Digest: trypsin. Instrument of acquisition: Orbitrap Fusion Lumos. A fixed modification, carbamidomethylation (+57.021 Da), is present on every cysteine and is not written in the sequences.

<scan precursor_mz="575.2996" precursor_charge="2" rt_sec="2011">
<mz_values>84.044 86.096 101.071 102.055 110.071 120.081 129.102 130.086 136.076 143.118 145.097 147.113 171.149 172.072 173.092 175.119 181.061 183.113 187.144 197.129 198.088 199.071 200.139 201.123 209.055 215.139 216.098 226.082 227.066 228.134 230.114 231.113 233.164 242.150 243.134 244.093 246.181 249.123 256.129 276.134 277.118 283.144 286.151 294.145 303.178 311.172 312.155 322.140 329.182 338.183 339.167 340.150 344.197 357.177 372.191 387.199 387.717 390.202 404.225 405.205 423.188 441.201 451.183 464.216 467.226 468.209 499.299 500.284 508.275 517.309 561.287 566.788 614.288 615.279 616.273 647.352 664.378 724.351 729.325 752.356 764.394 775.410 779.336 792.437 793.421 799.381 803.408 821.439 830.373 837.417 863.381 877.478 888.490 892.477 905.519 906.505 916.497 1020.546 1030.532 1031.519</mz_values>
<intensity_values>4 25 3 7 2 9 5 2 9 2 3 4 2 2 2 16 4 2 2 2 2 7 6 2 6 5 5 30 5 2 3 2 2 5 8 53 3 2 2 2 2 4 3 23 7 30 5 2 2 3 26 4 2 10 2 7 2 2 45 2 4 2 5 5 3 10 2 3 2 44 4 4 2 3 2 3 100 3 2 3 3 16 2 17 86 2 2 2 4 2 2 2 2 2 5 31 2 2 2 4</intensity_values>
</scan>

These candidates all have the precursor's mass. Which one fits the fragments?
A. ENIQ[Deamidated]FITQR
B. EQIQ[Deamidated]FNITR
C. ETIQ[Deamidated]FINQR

A fits best. Matches among the b and y ions: 10 for A, 4 for B and 3 for C.

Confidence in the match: 0.99
Peak assignments: y5 664.378; y6 793.421; b2 244.093; y3 404.225; y4 517.309; y7 906.505; b2-H2O 226.082; b3-H2O 339.167; imm(L/I) 86.096; y1 175.119; y6-H2O 775.410; b4-H2O 468.209; b3 357.177; imm(F) 120.081; int IQ[Deamidated] 243.134; a1 102.055; y2 303.178; y3-NH3 387.199; int NI-CO 200.139; a2 216.098; int IT 215.139; b2-NH3 227.066; b3-NH3 340.150; imm(E-H2O) 84.044; p-NH3++ 566.788; y2-NH3 286.151; y5-NH3 647.352; int TQ 230.114; y4-NH3 500.284; b5-H2O 615.279; imm(Q) 101.071; int Q[Deamidated]F 277.118; int IT-H2O 197.129; int Q[Deamidated]F-CO 249.123; y4-H2O 499.299; int IT-CO 187.144; a3 329.182; int NI 228.134; y7-H2O 888.490; int IQ[Deamidated]F 390.202; y8 1020.546